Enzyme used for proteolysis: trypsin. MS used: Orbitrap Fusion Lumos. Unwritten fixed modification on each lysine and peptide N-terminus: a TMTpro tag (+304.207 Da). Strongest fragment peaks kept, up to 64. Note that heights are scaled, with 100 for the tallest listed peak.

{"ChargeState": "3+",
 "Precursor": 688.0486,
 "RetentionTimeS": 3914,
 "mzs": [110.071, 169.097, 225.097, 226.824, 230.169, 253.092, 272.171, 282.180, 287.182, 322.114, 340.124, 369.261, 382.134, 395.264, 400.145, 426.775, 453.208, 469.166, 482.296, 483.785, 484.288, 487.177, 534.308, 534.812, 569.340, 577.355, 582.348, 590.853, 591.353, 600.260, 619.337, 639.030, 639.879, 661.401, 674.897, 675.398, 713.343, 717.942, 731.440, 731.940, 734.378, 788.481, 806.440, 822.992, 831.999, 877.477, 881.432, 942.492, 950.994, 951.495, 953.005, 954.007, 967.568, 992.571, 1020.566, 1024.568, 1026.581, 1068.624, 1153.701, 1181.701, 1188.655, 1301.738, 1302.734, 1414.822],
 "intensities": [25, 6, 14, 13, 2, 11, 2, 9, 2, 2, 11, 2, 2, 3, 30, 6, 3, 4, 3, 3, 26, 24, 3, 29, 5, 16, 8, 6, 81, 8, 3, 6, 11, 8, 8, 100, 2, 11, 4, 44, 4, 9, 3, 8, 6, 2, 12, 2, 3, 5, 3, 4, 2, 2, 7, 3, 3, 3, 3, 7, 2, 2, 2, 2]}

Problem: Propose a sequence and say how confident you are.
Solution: KDDTIPAIISHDE
Posterior probability: 99%
Other contenders: none

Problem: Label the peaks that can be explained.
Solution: 675.398: b7++, 591.353: b5++, 731.940: b8++, 400.145: y3, 534.812: b4++, 484.288: b3++, 110.071: imm. H, 487.177: y4, 225.097: internal SH, 881.432: y8, 639.879: b6++, 340.124: internal SHD, 253.092: internal HD, 788.481: b9++, 282.180: internal IPA, 600.260: y5, 822.992: b10-H2O++, 582.348: b5-H2O++, 1181.701: b5, 426.775: b2++, 169.097: internal PA, 831.999: b10++, 469.166: y4-H2O, 482.296: internal PAIIS, 1068.624: b4, 453.208: internal ISHD, 1153.701: a5, 395.264: internal IPAI, 369.261: b1++, 382.134: y3-H2O, 322.114: internal SHD-H2O, 713.343: y6, 967.568: b3

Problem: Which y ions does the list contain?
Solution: y3, y4, y5, y6 and y8.